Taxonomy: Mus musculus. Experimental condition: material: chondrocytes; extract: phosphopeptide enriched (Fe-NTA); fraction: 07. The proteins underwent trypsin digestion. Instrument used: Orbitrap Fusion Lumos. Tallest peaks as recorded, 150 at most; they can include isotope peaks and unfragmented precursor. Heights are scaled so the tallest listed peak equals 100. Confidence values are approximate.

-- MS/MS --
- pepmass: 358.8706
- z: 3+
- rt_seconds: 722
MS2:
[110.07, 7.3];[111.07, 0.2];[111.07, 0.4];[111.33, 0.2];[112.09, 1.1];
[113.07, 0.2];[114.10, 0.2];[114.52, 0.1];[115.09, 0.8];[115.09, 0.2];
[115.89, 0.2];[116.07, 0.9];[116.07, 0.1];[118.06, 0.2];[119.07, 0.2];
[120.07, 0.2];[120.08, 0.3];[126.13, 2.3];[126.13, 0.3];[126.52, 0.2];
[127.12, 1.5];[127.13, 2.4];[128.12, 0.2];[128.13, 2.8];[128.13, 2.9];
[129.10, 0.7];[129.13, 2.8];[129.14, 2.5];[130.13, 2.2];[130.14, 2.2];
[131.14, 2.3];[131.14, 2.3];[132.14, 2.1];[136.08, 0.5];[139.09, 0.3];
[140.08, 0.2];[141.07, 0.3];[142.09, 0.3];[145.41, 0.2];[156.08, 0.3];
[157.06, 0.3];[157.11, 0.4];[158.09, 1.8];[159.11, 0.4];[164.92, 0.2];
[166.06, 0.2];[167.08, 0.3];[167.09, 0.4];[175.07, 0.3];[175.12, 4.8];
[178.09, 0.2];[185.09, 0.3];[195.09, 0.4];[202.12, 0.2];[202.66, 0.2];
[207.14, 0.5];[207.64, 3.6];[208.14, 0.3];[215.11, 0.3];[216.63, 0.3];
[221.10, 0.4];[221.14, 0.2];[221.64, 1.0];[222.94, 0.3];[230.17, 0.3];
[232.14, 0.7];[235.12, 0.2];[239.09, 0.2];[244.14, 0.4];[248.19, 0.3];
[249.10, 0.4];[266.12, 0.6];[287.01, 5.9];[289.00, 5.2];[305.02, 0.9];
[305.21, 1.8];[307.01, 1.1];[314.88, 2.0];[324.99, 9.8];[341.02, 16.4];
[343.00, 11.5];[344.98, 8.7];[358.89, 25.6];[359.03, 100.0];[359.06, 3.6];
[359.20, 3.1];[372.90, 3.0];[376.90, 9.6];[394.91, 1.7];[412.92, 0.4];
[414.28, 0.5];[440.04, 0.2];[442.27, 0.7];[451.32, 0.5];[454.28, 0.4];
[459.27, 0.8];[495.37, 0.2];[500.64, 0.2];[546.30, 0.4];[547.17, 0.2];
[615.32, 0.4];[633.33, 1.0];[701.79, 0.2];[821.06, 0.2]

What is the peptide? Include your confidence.
[TMTpro]-HSSVQGR
ID confidence: probable, 95%

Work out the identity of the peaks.
175.12 y1; 232.14 y2; 459.27 y4; 546.30 y5; 633.33 y6; 442.27 b1; 221.64 b1²⁺; 157.11 y1-H2O; 158.09 y1-NH3; 215.11 y2-NH3; 615.32 y6-H2O; 414.28 a1; 110.07 immonium H; 112.09 immonium R-NH3; 305.21 intact tag; 126.13 reporter ion; 126.13 reporter ion; 127.12 reporter ion; 127.13 reporter ion; 128.12 reporter ion; 128.13 reporter ion; 128.13 reporter ion; 129.13 reporter ion; 129.14 reporter ion; 130.13 reporter ion; 130.14 reporter ion; 131.14 reporter ion; 131.14 reporter ion; 132.14 reporter ion; 111.07 immonium H iso1

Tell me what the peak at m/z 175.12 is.
The ion y1 gives the peak at m/z 175.12; it corresponds to the last residue (R), charge 1+.

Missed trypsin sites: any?
None were missed.

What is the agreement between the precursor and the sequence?
We calculate m/z 358.8707, so the error is -0.3 ppm.

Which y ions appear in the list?
y1, y2, y4, y5 and y6.